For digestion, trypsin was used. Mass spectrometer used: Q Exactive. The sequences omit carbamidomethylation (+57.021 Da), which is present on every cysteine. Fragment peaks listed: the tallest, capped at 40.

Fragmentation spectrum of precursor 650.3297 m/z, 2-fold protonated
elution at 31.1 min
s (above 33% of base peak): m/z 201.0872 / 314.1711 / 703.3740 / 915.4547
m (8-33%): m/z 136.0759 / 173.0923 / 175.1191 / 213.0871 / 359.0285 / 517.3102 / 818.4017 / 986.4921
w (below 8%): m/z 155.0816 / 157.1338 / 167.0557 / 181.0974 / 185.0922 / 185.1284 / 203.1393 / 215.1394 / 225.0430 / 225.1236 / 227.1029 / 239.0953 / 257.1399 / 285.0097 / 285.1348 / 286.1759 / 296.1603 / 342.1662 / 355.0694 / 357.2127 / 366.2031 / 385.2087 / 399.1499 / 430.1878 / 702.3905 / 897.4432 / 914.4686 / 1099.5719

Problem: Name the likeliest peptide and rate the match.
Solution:
1) AELAPDGQ[+0.9840]GATLR [secure]

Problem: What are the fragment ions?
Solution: y1+ = 175.1191; y5+ = 517.3102; y7+ = 703.3740; y8+ = 818.4017; y9+ = 915.4547; y10+ = 986.4921; y11+ = 1099.5719; b2+ = 201.0872; b3+ = 314.1711; b4+ = 385.2087; y9-H2O+ = 897.4432; b3-H2O+ = 296.1603; a2+ = 173.0923; a3+ = 286.1759; a4+ = 357.2127; int LA-CO = 157.1338; int PD-CO = 185.0922; int LA = 185.1284; int PD = 213.0871; int TL = 215.1394; int PDGQ[+0.9840] = 399.1499

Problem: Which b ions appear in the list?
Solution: b2, b3 and b4.

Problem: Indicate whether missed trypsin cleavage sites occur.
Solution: Count: 0.

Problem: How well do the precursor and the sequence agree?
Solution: Against the calculated m/z of 650.3306, the error is -1.4 ppm.